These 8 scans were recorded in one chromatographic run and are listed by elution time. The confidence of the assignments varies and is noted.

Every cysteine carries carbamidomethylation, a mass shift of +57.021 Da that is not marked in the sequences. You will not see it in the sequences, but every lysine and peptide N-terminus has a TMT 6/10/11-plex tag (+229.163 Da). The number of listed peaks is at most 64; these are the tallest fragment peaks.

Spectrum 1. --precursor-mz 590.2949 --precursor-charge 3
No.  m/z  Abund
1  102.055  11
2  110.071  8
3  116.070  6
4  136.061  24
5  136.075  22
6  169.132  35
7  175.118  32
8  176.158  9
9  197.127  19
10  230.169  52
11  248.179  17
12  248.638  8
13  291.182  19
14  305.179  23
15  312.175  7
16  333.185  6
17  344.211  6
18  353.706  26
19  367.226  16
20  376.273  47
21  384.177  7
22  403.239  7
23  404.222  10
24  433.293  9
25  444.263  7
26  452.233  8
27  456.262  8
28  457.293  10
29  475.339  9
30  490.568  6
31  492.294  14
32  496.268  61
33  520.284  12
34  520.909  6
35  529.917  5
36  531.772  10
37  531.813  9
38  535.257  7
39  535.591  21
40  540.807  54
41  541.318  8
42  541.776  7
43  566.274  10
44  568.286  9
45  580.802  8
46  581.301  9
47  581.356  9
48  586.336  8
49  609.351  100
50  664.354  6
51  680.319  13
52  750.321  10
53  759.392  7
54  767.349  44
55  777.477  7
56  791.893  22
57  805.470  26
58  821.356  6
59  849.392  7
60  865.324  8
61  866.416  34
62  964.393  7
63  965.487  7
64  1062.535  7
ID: HEIPVVSNNS(+79.97)AHR
ID confidence: 99%
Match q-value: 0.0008; Order taken from the database: S7-A11
Fragment annotation: imm. E at 102.055 | imm. H at 110.071 | int PV-CO at 169.132 | y1 at 175.118 | int PV at 197.127 | tag ion at 230.169 | b2++ at 248.638 | b3++ at 305.179 | y2 at 312.175 | b4++ at 353.706 | b1 at 367.226 | y7-H3PO4++ at 384.177 | b5++ at 403.239 | y4-H3PO4 at 452.233 | b2 at 496.268 | y10-H3PO4++ at 531.772 | y5-H3PO4 at 566.274 | a3 at 581.356 | b3 at 609.351 | y6-H3PO4 at 680.319 | y7-H3PO4 at 767.349 | a5 at 777.477 | b5 at 805.470 | y7 at 865.324 | y8-H3PO4 at 866.416 | y8 at 964.393 | y9-H3PO4 at 965.487 | y10-H3PO4 at 1062.535

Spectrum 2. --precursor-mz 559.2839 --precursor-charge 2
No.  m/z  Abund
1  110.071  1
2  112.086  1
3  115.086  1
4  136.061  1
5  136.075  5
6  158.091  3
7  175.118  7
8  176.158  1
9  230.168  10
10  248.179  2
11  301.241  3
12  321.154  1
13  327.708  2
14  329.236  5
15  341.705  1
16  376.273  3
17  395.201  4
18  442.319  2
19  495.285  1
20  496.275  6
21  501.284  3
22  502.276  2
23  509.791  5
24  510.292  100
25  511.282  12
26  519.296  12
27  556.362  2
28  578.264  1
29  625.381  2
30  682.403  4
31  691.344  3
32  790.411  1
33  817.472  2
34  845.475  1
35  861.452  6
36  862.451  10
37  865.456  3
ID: VLNS(+79.97)GYR
ID confidence: 90%
Order taken from the database: G5-Y6
Fragment annotation: imm. R-NH3 at 112.086 | imm. Y at 136.075 | y1-NH3 at 158.091 | y1 at 175.118 | tag ion at 230.168 | a1 at 301.241 | y2-NH3 at 321.154 | b1 at 329.236 | y3 at 395.201 | b2 at 442.319 | precursor-H3PO4++ at 510.292 | b3 at 556.362 | y5-H3PO4 at 578.264 | b4-H3PO4 at 625.381 | b5-H3PO4 at 682.403 | y6-H3PO4 at 691.344

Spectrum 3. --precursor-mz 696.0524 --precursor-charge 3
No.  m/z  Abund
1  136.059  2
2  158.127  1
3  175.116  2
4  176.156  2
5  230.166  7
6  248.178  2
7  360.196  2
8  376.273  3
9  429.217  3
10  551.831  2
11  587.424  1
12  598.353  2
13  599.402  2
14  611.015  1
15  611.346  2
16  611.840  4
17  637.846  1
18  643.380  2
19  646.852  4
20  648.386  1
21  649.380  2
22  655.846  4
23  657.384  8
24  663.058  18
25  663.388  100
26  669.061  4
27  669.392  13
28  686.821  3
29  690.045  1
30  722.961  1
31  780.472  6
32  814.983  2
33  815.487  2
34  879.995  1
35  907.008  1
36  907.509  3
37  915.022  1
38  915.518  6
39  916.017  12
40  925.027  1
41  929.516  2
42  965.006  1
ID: KFPNAAKDS(+79.97)QGR
ID confidence: 90%
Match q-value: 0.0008; Order taken from the database: F2-K7, Q10-G11
Fragment annotation: y1 at 175.116 | tag ion at 230.166 | y3 at 360.196 | y4-H3PO4 at 429.217 | b1 at 587.424 | precursor-H3PO4+++ at 663.388 | precursor-H2O+++ at 690.045 | b7++ at 722.961 | b8++ at 780.472 | b9-H3PO4++ at 814.983 | b9-H3PO4++ isotope at 815.487

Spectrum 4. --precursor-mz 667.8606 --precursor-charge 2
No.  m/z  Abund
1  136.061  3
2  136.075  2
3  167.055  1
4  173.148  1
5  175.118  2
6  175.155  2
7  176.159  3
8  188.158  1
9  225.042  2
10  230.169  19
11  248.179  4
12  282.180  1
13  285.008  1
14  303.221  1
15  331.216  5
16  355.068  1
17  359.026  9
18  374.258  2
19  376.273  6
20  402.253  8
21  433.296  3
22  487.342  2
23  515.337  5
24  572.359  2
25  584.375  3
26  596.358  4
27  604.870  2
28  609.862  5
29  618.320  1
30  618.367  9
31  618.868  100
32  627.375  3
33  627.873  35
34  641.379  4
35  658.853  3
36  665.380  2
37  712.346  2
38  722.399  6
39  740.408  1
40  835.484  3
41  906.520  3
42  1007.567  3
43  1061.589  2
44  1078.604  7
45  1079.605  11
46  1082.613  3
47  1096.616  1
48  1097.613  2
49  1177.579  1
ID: TAIGS(+79.97)YGK
ID confidence: 99%
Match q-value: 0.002; Order taken from the database: none
Fragment annotation: imm. Y at 136.075 | tag ion at 230.169 | a1 at 303.221 | b1 at 331.216 | a2 at 374.258 | y1 at 376.273 | b2 at 402.253 | y2 at 433.296 | a3 at 487.342 | b3 at 515.337 | b4 at 572.359 | y3 at 596.358 | precursor-H3PO4++ at 618.868 | b5-H3PO4 at 641.379 | precursor-H2O++ at 658.853 | y4-H3PO4 at 665.380 | y5-H3PO4 at 722.399 | y6-H3PO4 at 835.484 | y7-H3PO4 at 906.520

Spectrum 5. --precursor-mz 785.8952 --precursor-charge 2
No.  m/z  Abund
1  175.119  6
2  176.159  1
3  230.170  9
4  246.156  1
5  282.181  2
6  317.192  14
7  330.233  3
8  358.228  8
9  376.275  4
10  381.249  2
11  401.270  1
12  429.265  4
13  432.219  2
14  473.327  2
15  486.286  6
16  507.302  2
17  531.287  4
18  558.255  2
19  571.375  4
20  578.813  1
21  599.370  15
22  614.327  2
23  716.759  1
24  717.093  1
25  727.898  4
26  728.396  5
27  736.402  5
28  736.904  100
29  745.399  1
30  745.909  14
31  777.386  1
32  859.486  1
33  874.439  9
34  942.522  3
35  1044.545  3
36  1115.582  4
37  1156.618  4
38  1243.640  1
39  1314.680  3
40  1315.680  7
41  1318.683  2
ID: QAGLPYT(+79.97)VDAAR
ID confidence: 99%
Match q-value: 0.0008; Order taken from the database: P5-Y6
Fragment annotation: y1 at 175.119 | tag ion at 230.170 | y2 at 246.156 | y3 at 317.192 | a1 at 330.233 | b1 at 358.228 | a2 at 401.270 | b2 at 429.265 | y4 at 432.219 | b3 at 486.286 | y5 at 531.287 | a4 at 571.375 | b4 at 599.370 | y6-H3PO4 at 614.327 | precursor-H3PO4++ at 736.904 | precursor-NH3++ at 777.386 | b6 at 859.486 | y8-H3PO4 at 874.439 | b7-H3PO4 at 942.522 | y10-H3PO4 at 1044.545 | y11-H3PO4 at 1115.582 | b9-H3PO4 at 1156.618

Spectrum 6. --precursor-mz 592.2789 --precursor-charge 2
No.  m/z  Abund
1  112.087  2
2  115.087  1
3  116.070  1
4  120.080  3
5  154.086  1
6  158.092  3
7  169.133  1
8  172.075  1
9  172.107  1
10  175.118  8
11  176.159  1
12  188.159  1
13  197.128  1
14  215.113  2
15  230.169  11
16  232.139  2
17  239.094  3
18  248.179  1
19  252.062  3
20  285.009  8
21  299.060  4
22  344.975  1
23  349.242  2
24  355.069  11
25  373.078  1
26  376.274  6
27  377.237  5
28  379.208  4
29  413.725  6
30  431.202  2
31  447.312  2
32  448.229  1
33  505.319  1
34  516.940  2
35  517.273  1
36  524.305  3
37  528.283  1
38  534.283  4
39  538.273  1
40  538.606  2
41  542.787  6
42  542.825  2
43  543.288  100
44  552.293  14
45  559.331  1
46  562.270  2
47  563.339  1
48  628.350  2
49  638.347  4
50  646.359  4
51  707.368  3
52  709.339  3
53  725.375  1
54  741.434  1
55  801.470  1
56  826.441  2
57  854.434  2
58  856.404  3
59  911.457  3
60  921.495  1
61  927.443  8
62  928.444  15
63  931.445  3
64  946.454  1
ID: FFNS(+79.97)FGR
ID confidence: 99%
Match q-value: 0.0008; Order taken from the database: none
Fragment annotation: imm. R-NH3 at 112.087 | imm. F at 120.080 | y1-NH3 at 158.092 | y1 at 175.118 | y2-NH3 at 215.113 | tag ion at 230.169 | y2 at 232.139 | a1 at 349.242 | b1 at 377.237 | y3 at 379.208 | y4-H3PO4 at 448.229 | b2 at 524.305 | precursor-H3PO4++ at 543.288 | y5-H3PO4 at 562.270 | b3 at 638.347 | b4-H3PO4 at 707.368 | y6-H3PO4 at 709.339 | b5-H3PO4 at 854.434 | b6-H3PO4 at 911.457

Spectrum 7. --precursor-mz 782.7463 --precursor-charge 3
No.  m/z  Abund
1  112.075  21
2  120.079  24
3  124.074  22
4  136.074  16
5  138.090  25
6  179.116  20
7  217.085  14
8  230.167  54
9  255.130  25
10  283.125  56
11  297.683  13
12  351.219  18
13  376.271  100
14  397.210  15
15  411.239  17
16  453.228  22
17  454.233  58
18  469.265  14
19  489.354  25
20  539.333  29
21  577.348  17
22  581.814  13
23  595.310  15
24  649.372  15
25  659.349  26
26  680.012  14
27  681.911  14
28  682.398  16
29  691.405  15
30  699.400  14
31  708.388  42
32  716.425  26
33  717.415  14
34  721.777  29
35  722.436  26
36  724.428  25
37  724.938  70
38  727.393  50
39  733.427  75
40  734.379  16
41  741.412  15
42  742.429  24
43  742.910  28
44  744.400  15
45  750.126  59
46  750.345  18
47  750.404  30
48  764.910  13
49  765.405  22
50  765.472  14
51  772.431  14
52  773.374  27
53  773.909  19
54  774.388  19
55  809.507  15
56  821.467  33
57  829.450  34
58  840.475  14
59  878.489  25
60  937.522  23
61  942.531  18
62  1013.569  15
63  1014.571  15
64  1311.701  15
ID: ENSVLGLATGGT(+79.97)PLGMYK
ID confidence: 65%
Next best: ENSVLGLAT(+79.97)GGTPLGMYK - 35%
Same sequence; the site is what is uncertain.
Fragment annotation (top candidate): imm. Y at 136.074 | tag ion at 230.167 | y1 at 376.271 | y6++ at 469.265 | y2 at 539.333 | b4 at 659.349 | y4 at 727.393 | b5 at 772.431 | b6 at 829.450 | y5 at 840.475 | y6 at 937.522 | b7 at 942.531 | b8 at 1013.569 | b8 isotope at 1014.571 | b12-H3PO4 at 1311.701

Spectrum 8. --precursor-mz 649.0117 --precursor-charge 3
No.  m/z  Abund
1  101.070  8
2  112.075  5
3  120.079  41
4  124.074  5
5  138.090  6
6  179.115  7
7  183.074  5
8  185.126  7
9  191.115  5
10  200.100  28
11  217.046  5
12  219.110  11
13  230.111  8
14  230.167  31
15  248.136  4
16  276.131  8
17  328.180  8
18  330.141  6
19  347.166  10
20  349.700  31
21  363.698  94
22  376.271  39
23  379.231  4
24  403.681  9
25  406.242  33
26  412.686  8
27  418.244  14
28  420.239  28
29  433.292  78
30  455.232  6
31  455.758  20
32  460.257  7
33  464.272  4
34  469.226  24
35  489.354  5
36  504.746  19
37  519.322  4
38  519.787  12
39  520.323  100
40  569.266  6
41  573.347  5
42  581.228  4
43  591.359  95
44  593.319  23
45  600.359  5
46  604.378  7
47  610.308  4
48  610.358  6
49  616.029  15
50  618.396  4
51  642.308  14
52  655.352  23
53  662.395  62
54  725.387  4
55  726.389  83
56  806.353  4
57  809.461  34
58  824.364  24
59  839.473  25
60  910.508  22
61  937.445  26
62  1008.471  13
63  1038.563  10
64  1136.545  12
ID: STPAS(+79.97)AIAQFAASGK
ID confidence: 60%
Next best: S(+79.97)TPASAIAQFAASGK - 25%; ST(+79.97)PASAIAQFAASGK - 10%
Same sequence; the site is what is uncertain.
Fragment annotation (top candidate): imm. Q at 101.070 | imm. F at 120.079 | int AI at 185.126 | int FA-CO at 191.115 | int AQ at 200.100 | int FA at 219.110 | int AAS at 230.111 | tag ion at 230.167 | int QF-CO at 248.136 | int QF at 276.131 | int AQF at 347.166 | y1 at 376.271 | b2 at 418.244 | y2 at 433.292 | y7-H2O++ at 460.257 | y3 at 520.323 | y4-H2O at 573.347 | y4 at 591.359 | b5-H3PO4 at 655.352 | y5 at 662.395 | b6-H3PO4 at 726.389 | b6-H2O at 806.353 | y6 at 809.461 | b6 at 824.364 | b7-H3PO4 at 839.473 | b8-H3PO4 at 910.508 | b7 at 937.445 | b9-H3PO4 at 1038.563 | b9 at 1136.545

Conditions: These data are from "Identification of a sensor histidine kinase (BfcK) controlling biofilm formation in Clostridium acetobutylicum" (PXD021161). organism=Clostridium acetobutylicum. Phosphoproteomic comparison of Clostridium acetobutylicum strains, including a histidine kinase (bfcK) disruptant that loses biofilm formation, grown in P2 medium. Cells were sampled at 12 h (exponential) and 36 h (solventogenesis) and analysed by TMT-labelled proteomics and phosphoproteomics. Proteins were cut into peptides with trypsin. Tandem mass spectra were obtained on Q Exactive by means of HCD fragmentation.